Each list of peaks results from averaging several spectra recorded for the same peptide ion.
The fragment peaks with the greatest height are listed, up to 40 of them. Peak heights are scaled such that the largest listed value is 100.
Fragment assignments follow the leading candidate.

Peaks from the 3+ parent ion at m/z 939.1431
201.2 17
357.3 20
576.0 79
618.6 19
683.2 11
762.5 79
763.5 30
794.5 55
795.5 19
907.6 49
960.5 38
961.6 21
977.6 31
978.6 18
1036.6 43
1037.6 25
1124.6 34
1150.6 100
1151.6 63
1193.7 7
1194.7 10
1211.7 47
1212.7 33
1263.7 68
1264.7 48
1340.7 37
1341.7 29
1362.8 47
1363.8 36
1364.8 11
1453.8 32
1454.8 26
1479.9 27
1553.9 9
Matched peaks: {"y6": 762.5, "y8": 977.6, "y9": 1124.6, "y10": 1211.7, "y11": 1340.7, "y12": 1453.8, "b7": 794.5, "b8": 907.6, "b9": 1036.6, "b10": 1150.6, "b10++": 576.0, "b11": 1263.7, "b12": 1362.8, "y8-NH3": 960.5, "y10-NH3": 1194.7, "a2": 201.2, "y6 M+1": 763.5, "b7 M+1": 795.5, "y8-NH3 M+1": 961.6, "y8 M+1": 978.6, "b9 M+1": 1037.6, "b10 M+1": 1151.6, "y10 M+1": 1212.7, "b11 M+1": 1264.7, "y11 M+1": 1341.7, "b12 M+1": 1363.8, "y12 M+1": 1454.8}
Ranking:
1. DLSNHVQIENIVIESFQSPFEEIK [0.99]
Modified residues: none
Formula: C126H195N31O42
Intensity explained: 92%
Bond coverage: 11 of 23

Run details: Taxon: Zea mays. Fragmentation mode: HCD. MS2 resolution: low (0.5 m/z tolerance).